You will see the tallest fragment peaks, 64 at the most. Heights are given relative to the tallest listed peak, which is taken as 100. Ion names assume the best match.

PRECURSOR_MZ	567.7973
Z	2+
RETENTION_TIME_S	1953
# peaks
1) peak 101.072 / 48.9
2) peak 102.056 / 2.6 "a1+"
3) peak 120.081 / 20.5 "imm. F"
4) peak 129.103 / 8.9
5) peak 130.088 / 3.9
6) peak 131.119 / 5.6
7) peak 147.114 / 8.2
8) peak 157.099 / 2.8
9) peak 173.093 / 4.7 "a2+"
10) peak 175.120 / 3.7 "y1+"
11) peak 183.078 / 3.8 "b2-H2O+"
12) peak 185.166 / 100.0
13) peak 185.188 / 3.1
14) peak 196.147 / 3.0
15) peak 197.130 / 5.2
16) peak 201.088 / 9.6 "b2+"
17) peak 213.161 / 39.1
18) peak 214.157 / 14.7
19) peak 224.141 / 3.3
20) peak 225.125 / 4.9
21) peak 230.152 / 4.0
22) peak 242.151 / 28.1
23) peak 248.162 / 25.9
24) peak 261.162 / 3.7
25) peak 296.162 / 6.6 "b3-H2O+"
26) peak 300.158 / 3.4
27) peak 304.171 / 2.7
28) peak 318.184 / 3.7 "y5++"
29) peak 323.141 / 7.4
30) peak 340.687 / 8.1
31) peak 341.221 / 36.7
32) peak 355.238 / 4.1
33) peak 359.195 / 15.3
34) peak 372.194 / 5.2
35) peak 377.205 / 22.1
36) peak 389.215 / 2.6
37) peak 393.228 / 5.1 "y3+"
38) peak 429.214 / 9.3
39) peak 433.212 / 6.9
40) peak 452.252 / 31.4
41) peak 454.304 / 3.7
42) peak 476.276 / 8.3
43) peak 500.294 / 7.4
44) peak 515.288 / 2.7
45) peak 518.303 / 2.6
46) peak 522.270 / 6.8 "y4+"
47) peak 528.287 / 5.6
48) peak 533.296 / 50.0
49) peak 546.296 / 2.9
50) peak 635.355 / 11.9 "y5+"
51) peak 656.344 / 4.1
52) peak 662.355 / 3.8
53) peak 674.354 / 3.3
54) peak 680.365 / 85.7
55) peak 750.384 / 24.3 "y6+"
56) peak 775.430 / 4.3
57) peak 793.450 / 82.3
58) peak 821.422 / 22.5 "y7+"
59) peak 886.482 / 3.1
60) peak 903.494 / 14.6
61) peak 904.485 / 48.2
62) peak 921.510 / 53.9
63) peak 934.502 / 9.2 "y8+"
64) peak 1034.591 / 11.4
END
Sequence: EALADLEAFR (confidence 90%)
Chemical formula: C50H79N13O17
Calculated monoisotopic mass: 1133.5717 Da
Precursor mass error: +7.4 ppm
Backbone bonds with an ion: 7 of 9
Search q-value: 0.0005
From protein: Phosphatase (C3Y92_17670, A0A4P6HNY5)
Precursor neutral mass: 1133.580 Da
Apparently also in the isolation window: VLQLFGVETK/2 at m/z 567.34, with y1+ 147.11, b2+ 213.16, y2+ 248.16, b3+ 341.22, y3+ 377.21, b4+ 454.30, y4+ 476.28, y5+ 533.30, y6+ 680.37, y7+ 793.45, y8+ 921.51, y9+ 1034.59

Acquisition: Mid-exponential cells pelleted, sonicated, reduced (DTT), urea-denatured, acrylamide-alkylated, protein aggregation capture on magnetic beads, on-bead trypsin digestion, C8 cleanup; label-free nLC-MS/MS on Orbitrap Exploris 480. The sample: material: cells; genotype: wild type; treatment: electron donor: methanol; dose: 20 mM; medium: sulfate basal medium with cobalt and vitamin B12; time: mid-exponential phase. Proteins were cut into peptides with trypsin. For these measurements the instrument was Orbitrap Exploris 480 and fragmentation was done by HCD.